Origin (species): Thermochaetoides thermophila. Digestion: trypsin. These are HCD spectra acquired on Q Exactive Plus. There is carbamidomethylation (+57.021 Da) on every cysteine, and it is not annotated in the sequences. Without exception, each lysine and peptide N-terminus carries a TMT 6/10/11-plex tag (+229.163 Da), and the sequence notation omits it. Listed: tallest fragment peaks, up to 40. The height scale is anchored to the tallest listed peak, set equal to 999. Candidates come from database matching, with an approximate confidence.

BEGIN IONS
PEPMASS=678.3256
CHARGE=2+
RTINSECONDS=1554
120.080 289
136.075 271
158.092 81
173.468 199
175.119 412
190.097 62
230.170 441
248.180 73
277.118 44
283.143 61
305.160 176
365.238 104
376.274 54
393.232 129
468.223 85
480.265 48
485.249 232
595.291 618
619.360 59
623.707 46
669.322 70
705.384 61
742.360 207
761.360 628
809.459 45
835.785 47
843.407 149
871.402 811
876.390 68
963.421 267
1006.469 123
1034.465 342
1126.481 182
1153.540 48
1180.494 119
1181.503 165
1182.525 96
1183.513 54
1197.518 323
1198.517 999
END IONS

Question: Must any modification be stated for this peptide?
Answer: No modifications to list.

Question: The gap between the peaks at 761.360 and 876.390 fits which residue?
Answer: The match is aspartate (D): gap 115.030, residue mass 115.027.

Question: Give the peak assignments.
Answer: imm. F 120.080; imm. Y 136.075; y1-NH3 158.092; y1 175.119; cleaved tag 230.170; internal FE 277.118; y2-NH3 305.160; a1 365.238; b1 393.232; y3-NH3 468.223; b2 480.265; y3 485.249; b3 595.291; precursor-H2O²⁺ 669.322; b4 742.360; y5 761.360; a5 843.407; b5 871.402; y6 876.390; y7 963.421; a6 1006.469; b6 1034.465

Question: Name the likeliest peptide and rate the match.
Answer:
1. YSDFEYFR, 99%

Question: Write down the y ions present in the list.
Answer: y1, y3, y5, y6 and y7.